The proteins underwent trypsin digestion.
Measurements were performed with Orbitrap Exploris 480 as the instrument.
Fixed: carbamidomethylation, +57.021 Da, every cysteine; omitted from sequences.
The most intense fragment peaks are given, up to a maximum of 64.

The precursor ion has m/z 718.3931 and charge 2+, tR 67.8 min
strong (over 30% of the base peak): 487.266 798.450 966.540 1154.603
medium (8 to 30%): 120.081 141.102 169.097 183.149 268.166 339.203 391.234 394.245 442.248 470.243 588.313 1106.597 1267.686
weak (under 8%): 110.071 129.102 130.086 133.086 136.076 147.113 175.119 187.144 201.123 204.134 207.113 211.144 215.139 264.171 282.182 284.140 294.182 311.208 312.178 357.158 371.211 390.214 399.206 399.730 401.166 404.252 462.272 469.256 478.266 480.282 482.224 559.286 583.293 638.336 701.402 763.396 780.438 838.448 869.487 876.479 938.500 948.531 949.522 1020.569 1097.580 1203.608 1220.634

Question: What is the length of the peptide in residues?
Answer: 14 residues.

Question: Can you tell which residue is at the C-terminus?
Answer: Lysine (K)

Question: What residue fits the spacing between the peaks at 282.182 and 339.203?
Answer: gap=57.021; residue=glycine (G); residue mass=57.021

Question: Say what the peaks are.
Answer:
147.11 y1 +K
204.13 y2 +G
390.21 y3 +W
487.27 y4 +P
588.31 y5 +T
701.40 y6 +L
798.45 y7 +P
399.73 y7^2+
869.49 y8 +A
966.54 y9 +P
1097.58 y10 +M
1154.60 y11 +G
1267.69 y12 +I
169.10 b2 +AP
282.18 b3 +I
339.20 b4 +G
470.24 b5 +M
638.34 b7 +PA
949.52 b10 +PLT
129.10 y1-H2O
130.09 y1-NH3
469.26 y4-H2O
780.44 y7-H2O
948.53 y9-H2O
264.17 b3-H2O
141.10 a2
311.21 a4
442.25 a5
183.15 PI-CO internal
187.14 LT-CO internal
211.14 PI internal
215.14 LT internal
268.17 PIG internal
284.14 PW internal
357.16 GMPA internal
399.21 PIGM internal
480.28 PAPLT internal

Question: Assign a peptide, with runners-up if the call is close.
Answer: APIGMPAPLTPWGK (confident, 99%)

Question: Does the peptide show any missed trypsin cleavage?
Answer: None.

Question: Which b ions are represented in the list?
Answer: b2, b3, b4, b5, b7 and b10.

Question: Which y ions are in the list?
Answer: y1, y2, y3, y4, y5, y6, y7, y8, y9, y10, y11 and y12.

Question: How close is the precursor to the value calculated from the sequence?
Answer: Error +1.6 ppm vs. calculated m/z 718.3919.